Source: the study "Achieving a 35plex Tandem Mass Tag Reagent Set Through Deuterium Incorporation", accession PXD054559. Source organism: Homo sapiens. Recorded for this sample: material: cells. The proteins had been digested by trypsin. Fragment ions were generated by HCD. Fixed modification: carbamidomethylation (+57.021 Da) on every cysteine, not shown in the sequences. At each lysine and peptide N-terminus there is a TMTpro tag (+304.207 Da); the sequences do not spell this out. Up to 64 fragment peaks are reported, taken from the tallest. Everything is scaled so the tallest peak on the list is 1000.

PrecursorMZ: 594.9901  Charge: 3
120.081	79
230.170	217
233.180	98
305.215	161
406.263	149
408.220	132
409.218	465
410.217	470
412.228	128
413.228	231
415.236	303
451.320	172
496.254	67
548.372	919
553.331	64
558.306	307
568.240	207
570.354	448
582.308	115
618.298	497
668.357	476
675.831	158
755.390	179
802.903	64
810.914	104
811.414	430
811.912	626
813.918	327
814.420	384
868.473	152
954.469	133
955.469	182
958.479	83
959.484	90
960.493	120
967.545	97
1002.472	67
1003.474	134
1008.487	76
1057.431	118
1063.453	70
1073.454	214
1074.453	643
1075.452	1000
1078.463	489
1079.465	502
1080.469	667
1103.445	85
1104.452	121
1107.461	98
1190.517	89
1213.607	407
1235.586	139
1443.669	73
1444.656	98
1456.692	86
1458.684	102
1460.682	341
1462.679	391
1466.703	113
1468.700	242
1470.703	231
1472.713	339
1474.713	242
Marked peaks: {"451.320": "y1", "548.372": "y2", "558.306": "y7^2", "406.263": "b1", "553.331": "b2", "668.357": "b3", "755.390": "b4", "868.473": "b5", "967.545": "b6", "1235.586": "b8", "1213.607": "y8-NH3", "120.081": "imm F", "305.215": "intact tag"}
ID: TFDSIVMDPK with a sodium ion in place of a proton (+21.982 Da) (unlocalised)
Posterior probability: 0.90
Precursor neutral mass: 1781.948 Da